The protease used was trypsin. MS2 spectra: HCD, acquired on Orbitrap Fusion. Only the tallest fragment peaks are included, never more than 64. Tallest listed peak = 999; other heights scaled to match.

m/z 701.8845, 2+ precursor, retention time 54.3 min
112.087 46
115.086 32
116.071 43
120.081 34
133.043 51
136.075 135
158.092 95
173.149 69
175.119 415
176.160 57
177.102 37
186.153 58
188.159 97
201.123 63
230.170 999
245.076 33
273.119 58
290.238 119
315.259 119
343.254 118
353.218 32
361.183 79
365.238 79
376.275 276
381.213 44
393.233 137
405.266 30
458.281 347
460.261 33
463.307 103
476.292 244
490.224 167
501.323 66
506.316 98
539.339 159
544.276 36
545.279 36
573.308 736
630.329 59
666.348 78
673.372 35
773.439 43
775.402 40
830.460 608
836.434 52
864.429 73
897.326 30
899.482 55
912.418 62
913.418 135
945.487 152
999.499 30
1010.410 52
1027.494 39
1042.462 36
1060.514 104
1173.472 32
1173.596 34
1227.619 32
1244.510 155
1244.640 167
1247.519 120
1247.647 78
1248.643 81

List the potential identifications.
{"(+229.16)-LDN(+0.98)GAYYK(+229.16)": "99%"}

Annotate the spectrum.
136.075: Imm-Y
230.170: whole tag
315.259: a1
343.254: b1
376.275: y1
458.281: b2
539.339: y2
573.308: b3
630.329: b4
773.439: y4
830.460: y5
836.434: a6
864.429: b6
945.487: y6
999.499: a7
1027.494: b7
1060.514: y7

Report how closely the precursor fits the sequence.
Against the calculated m/z of 701.8846, the error is -0.1 ppm.

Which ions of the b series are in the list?
b1, b2, b3, b4, b6 and b7.

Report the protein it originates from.
Fragile X messenger ribonucleoprotein 1 homolog (Fmr1, Q9NFU0), residues 10 to 17.

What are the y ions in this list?
y1, y2, y4, y5, y6 and y7.